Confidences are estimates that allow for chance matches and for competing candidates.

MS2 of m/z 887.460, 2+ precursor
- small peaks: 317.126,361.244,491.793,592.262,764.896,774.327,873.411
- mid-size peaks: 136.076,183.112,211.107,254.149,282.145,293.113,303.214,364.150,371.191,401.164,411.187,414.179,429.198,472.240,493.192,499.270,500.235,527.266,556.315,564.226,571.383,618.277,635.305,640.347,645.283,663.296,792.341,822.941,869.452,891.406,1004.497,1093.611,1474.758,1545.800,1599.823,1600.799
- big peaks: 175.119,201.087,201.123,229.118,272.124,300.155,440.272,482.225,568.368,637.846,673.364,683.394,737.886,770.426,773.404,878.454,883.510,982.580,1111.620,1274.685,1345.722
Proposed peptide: EVAEAYEVLSDKHKR [almost certain, 99%]
Calculated mass: 1772.9057 Da | Share of listed intensity explained: 90% | Protein: DnaJ homolog subfamily B member 2 (DNAJB2, P25686) | Taxon: Homo sapiens | Neutral mass: 1772.905 Da | Order taken from the database: none
Fragment assignments: immonium Y 136.076; y1 175.119; AE internal 201.087; a2 201.123; b2-H2O 211.107; b2 229.118; AEA internal 272.124; b3-H2O 282.145; YE internal 293.113; b3 300.155; y2 303.214; EAY internal 364.150; VAEA internal 371.191; b4-H2O 411.187; b4 429.198; y3 440.272; a5 472.240; b5-H2O 482.225; y8^2 491.793; EAYE internal 493.192; b5 500.235; y9^2 556.315; y4 568.368; a6 635.305; y10^2 637.846; b6-H2O 645.283; b6 663.296; y11^2 673.364; y5 683.394; y12^2 737.886; y13-NH3^2 764.896; y6 770.426; y13^2 773.404; b7-H2O 774.327; b7 792.341; y14^2 822.941; p-H2O^2 878.454; y7 883.510; b8 891.406; y8 982.580; b9 1004.497; y9-H2O 1093.611; y9 1111.620; y10 1274.685; y11 1345.722; y12 1474.758; y13 1545.800

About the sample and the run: organism=Homo sapiens. The enzyme used for digestion was trypsin. The experiment used HCD for fragmentation.